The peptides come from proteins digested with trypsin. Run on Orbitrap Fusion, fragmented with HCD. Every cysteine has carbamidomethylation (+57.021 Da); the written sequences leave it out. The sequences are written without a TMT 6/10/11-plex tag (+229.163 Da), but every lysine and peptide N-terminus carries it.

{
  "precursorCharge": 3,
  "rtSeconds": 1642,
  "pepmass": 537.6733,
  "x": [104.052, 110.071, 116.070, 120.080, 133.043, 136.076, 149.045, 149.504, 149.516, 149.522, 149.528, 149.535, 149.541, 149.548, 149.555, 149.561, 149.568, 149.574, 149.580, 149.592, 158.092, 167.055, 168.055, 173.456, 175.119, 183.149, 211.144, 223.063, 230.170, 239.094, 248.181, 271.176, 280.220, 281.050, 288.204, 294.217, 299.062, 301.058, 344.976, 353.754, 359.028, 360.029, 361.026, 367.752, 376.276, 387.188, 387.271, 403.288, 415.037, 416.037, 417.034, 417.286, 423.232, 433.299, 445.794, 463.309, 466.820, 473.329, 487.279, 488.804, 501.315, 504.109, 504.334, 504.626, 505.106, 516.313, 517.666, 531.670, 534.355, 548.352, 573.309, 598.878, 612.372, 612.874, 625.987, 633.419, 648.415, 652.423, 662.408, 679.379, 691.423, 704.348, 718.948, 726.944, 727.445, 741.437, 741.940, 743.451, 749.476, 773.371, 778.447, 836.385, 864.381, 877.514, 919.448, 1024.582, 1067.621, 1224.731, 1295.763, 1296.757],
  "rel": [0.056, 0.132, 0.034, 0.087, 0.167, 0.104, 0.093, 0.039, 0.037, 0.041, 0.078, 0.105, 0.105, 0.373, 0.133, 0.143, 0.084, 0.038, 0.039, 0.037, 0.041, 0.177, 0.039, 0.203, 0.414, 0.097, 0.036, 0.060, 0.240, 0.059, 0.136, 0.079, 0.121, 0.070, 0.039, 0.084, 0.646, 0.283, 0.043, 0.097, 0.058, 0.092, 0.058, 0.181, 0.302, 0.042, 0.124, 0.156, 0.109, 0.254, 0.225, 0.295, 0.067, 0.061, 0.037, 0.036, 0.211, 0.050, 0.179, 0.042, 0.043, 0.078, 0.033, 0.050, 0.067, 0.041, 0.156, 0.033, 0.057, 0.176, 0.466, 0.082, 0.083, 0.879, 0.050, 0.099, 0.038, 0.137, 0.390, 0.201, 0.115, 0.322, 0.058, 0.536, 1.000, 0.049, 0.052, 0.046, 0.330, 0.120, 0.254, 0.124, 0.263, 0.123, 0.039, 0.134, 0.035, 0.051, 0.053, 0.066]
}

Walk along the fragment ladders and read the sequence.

The precursor ion at m/z 537.6733 carries charge 3+, so its neutral mass is 1609.998 Da.

The y-ion series, read from the C-terminus, with a start of 19.018 (water plus a proton):
y1 175.119: +156.101 = R
y2 288.204: +113.085 = L/I
y3 387.271: +99.067 = V
y4 516.313: +129.042 = E
y5 679.379: +163.066 = Y
y6 778.447: +99.068 = V
y7 877.514: +99.067 = V
y8 1024.582: +147.068 = F
From the last y ion up to MH+: 586.42 = K(+229.16) with the terminal +229.16

The peptide assignment is KFVVYEVLR, for which the calculated mass is 1609.996 Da. Caveat: nothing in these steps tells L from I.

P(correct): 0.99
Ions assigned:
mz,ion
175.12,y1
288.20,y2
387.27,y3
516.31,y4
679.38,y5
778.45,y6
877.51,y7
1024.58,y8
294.22,b1^2
367.75,b2^2
417.29,b3^2
466.82,b4^2
548.35,b5^2
1224.73,b6
612.87,b6^2
662.41,b7^2
718.95,b8^2
158.09,y1-NH3
271.18,y2-NH3
531.67,parent-H2O^3
120.08,imm. F
136.08,imm. Y
230.17,whole tag
Another precursor seems to contribute: DLDMCPLYK (3+), giving y1 376.28, b3 573.31, y3 652.42, b4 704.35, y4 749.48, b5 864.38